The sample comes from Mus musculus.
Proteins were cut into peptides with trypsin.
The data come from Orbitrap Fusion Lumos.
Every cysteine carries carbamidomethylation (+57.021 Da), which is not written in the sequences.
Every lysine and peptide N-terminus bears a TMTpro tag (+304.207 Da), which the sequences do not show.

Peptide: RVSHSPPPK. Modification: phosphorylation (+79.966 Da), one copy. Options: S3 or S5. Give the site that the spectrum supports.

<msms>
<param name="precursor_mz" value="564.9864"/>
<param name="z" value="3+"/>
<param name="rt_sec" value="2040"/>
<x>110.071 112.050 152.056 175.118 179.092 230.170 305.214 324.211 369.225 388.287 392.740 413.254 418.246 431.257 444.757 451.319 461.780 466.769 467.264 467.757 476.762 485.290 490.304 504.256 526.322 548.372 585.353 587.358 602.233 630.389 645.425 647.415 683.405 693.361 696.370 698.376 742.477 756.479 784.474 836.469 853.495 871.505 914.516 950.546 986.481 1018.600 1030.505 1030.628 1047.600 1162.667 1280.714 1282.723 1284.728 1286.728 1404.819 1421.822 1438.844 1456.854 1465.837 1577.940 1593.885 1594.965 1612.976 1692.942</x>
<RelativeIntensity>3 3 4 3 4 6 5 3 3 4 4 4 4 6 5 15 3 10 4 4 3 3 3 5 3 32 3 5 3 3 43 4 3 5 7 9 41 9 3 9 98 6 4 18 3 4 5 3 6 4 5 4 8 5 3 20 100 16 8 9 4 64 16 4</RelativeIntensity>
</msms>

The evidence from b4 2+ at 392.740, b3 at 647.415 and b4 at 784.474 fits S5 and not S3. The residue carrying it is S5: RVSHS[Phospho]PPPK.

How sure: 99%
Marked peaks: b5-H3PO4 853.495; y3 645.425; y4 742.477; y2 548.372; b6-H3PO4 950.546; y1 451.319; a4 756.479; b7-H3PO4 1047.600; b6-H2O 1030.505; whole tag 305.214; b3 647.415; prec 1692.942; b4 2+ 392.740; b4 784.474; H immonium 110.071; b3 2+ 324.211; b3-NH3 630.389